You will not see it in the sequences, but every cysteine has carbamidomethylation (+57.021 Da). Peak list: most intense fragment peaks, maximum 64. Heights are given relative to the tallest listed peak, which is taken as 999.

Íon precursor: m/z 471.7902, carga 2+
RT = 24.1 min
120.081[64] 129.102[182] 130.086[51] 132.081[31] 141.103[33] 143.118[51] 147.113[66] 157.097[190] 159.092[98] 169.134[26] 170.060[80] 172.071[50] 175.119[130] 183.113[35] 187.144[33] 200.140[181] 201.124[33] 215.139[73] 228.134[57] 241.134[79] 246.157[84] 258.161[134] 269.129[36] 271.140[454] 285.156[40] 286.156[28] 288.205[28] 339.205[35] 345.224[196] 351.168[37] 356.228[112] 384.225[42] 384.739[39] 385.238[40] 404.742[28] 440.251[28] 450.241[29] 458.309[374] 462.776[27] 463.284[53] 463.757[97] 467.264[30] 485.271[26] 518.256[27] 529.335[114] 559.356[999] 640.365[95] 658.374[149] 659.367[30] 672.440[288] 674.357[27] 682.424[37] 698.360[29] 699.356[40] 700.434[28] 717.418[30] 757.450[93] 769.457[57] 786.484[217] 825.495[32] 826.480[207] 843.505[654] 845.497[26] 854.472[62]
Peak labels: [(175.119, "y1+ +R"), (246.157, "y2+ +A"), (345.224, "y3+ +V"), (458.309, "y4+ +I"), (559.356, "y5+ +T"), (672.440, "y6+ +L"), (786.484, "y7+ +N"), (843.505, "y8+ +G"), (157.097, "b2+ +VG"), (271.140, "b3+ +N"), (384.225, "b4+ +L"), (485.271, "b5+ +T"), (769.457, "y7-NH3+"), (384.739, "y7-H2O++"), (825.495, "y8-H2O+"), (826.480, "y8-NH3+"), (467.264, "b5-H2O+"), (129.102, "a2+"), (356.228, "a4+"), (172.071, "internal-GN"), (187.144, "internal-LT-CO"), (200.140, "internal-NL-CO"), (215.139, "internal-LT"), (228.134, "internal-NL"), (285.156, "internal-GNL")]
Call: VGNLTIVAR - high
Chemical formula: C41H75N13O12
Precursor mass error: +0.0 ppm
Matched intensity: 70%
Cleavages seen: 8 of 8
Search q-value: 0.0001
Observed mass: 941.566 Da

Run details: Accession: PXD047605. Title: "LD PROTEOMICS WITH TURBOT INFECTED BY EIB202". Species sampled: Scophthalmus maximus. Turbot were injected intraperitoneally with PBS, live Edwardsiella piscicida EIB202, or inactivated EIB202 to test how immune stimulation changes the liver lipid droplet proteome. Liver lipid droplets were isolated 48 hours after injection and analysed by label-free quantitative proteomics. The sample: material: liver lipid droplets; time: 48 hours post-injection; treatment: PBS injection (control). The protease here was trypsin. The peptide ions were fragmented by HCD; the mass spectrometer was Q Exactive HF.